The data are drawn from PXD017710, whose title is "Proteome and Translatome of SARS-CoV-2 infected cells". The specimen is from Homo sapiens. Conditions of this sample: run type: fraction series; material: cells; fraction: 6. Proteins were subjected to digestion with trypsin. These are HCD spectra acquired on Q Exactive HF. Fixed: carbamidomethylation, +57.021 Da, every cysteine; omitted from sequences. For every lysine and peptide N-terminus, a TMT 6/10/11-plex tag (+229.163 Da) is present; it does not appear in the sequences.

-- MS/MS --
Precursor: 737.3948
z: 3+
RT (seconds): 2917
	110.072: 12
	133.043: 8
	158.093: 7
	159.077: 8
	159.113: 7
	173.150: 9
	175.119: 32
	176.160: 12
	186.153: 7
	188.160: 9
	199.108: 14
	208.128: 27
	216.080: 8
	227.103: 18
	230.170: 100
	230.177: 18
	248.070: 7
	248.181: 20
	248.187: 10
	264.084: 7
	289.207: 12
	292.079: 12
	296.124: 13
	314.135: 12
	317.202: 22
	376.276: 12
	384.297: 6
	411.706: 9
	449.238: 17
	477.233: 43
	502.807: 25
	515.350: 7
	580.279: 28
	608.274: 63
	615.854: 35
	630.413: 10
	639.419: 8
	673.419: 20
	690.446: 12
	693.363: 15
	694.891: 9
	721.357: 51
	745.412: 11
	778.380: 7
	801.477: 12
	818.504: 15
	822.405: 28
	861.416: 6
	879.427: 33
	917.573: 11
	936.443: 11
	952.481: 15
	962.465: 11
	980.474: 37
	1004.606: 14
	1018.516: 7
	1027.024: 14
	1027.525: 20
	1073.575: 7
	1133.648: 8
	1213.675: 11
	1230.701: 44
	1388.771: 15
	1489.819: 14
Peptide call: SCMLTGTPESVQSAKR
Reliability: 99%
Alternatives: none in contention
PTMs: only the fixed ones | Molecular formula: C86[13C]8H162N24[15N]2O30S2 | Theoretical neutral mass: 2209.1601 Da | Error: +1.1 ppm | Bonds covered: 13 of 15 | From protein: Far upstream element-binding protein 1 (FUBP1, Q96AE4) | Residues: 147-162 | Organism: Homo sapiens | Order not fixed by the main ion series: S13-K15
Marked peaks: y1 (175.119), y4 (690.446), y5 (818.504), y6 (917.573), y7 (1004.606), y7^2+ (502.807), y8 (1133.648), y9 (1230.701), y9^2+ (615.854), y11 (1388.771), y11^2+ (694.891), y12 (1489.819), y12^2+ (745.412), b1 (317.202), b2 (477.233), b3 (608.274), b4 (721.357), b5 (822.405), b6 (879.427), b7 (980.474), y1-NH3 (158.093), y2-NH3 (515.350), y4-NH3 (673.419), y5-NH3 (801.477), y9-NH3 (1213.675), b6-H2O (861.416), b7-H2O (962.465), a1 (289.207), a2 (449.238), a3 (580.279), a4 (693.363), a7 (952.481), int TG (159.077), int TP (199.108), int PE (227.103), int CM-CO (264.084), int CM (292.079), int PES-H2O (296.124), int PES (314.135), immonium C(cam) (133.043), cleaved tag (230.170)